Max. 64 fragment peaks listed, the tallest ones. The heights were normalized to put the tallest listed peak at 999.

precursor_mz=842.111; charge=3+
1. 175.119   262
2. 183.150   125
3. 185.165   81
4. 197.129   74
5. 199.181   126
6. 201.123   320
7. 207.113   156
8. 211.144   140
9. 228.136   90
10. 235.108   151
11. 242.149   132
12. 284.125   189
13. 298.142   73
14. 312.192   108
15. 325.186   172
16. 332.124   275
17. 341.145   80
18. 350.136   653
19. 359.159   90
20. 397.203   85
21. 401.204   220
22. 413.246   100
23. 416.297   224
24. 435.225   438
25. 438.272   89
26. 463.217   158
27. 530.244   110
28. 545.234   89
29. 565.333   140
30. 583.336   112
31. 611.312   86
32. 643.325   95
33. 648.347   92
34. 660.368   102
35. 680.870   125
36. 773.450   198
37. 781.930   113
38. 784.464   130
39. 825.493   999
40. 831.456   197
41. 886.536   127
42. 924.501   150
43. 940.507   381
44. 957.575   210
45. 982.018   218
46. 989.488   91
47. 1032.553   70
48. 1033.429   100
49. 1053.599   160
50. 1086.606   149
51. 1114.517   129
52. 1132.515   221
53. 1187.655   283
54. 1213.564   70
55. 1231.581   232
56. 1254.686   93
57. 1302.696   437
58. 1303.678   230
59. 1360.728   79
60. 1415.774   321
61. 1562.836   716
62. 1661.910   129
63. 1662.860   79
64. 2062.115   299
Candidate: FSDIVDSVVFIDTEALIEDLRK [firm]
Mods: none
Monoisotopic mass: 2523.3108 Da
Matched intensity: 49%
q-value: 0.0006
From protein: Apolipoprotein Bb, tandem duplicate 1 isoform X1 (apobb.1, A0A8M2B7H0)
Protein positions: 2337-2358
Identified fragments:
207.113: a2
235.108: b2
332.124: b3-H2O
350.136: b3
401.204: internal VDSV
416.297: y3
435.225: a4
463.217: b4
643.325: y11-NH3(2+)
660.368: y5
773.450: y6
781.930: y13(2+)
831.456: y14(2+)
886.536: y7
924.501: y16(2+)
957.575: y8
982.018: y17(2+)
1086.606: y9
1187.655: y10
1302.696: y11
1415.774: y12
1562.836: y13
1661.910: y14
2062.115: y18

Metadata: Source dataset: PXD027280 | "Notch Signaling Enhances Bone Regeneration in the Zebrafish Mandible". Sample origin: Danio rerio. Sample details: material: regenerating mandible tissue. The protease here was trypsin. These spectra were measured on Q Exactive HF. Note that fragments of known charge are reported as if singly charged.